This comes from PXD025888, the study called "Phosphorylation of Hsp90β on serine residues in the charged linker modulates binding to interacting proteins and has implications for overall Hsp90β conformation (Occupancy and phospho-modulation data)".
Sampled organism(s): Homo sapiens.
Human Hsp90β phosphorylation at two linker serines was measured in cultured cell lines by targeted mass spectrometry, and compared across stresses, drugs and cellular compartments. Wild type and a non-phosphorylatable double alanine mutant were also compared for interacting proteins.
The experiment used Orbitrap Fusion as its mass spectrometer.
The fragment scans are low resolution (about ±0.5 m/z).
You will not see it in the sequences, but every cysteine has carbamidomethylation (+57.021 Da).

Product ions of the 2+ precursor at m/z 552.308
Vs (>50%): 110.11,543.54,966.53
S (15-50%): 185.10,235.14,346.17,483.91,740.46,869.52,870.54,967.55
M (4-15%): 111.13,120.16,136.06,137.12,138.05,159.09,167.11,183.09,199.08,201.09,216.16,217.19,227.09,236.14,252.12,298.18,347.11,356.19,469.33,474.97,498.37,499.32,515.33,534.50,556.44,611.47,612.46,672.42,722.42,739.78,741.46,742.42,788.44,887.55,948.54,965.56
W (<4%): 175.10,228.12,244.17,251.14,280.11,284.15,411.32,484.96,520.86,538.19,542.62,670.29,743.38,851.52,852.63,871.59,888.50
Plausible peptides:
  HPEELSLLR[Label:13C(6)15N(4)] (99%)
PTMs: a heavy SILAC label on R9; Intensity explained: 60%; Cleavages seen: 8 of 8; From protein: Fermitin family homolog 3 (FERMT3, Q86UX7); Position in protein: 135-143; Protein's organism: Homo sapiens; Precursor neutral mass: 1102.601 Da; Residues whose order the peaks leave open: none
Annotation: y1 at 185.10, y2 at 298.18, y3 at 411.32, y4 at 498.37, y5 at 611.47, y6 at 740.46, y7 at 869.52, y8 at 966.53, y8(2+) at 483.91, b2 at 235.14, y1-H2O at 167.11, y6-H2O at 722.42, y7-H2O at 851.52, y8-H2O at 948.54, b2-H2O at 217.19, b3-H2O at 346.17, b7-H2O at 788.44, parent-H2O(2+) at 543.54, y6+i at 741.46, y7+i at 870.54, y8+i at 967.55